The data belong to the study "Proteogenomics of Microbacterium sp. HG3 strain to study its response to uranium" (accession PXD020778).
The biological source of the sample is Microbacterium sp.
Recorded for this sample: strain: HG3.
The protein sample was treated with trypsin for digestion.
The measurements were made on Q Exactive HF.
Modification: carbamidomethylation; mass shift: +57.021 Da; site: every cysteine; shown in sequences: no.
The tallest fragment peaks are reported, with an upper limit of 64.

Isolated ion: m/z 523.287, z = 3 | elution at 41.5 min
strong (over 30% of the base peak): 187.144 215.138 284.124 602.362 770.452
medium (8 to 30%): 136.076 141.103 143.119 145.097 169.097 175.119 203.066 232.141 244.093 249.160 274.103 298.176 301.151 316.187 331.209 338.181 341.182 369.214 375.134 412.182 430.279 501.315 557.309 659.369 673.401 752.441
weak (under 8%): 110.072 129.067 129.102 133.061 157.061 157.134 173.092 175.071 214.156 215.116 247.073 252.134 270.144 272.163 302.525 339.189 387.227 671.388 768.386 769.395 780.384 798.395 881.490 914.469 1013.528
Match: TLTAPADQPATAVVGR
Est. probability: 0.99
Calculated monoisotopic mass: 1566.8366 Da; Matched intensity: 72%; Backbone bonds with an ion: 12 of 15; Residues the ladder does not order: T1-L2, P5-A6, D7-Q8
Identified fragments:
internal AP-28 141.103
internal TA-28 145.097
internal AP 169.097
internal TA 173.092
y1 175.119
a2 187.144
y2-17 215.116
b2 215.138
y2 232.141
internal DQ 244.093
internal TAP-18 252.134
internal TAP 270.144
internal TAV 272.163
internal PAD 284.124
b3-18 298.176
b3 316.187
y3 331.209
internal TAPA 341.182
b4-18 369.214
b4 387.227
internal PADQ 412.182
y4 430.279
y5 501.315
y6 602.362
y7 673.401
y8-18 752.441
y8 770.452
b8-18 780.384
b8 798.395
y9-17 881.490
y10 1013.528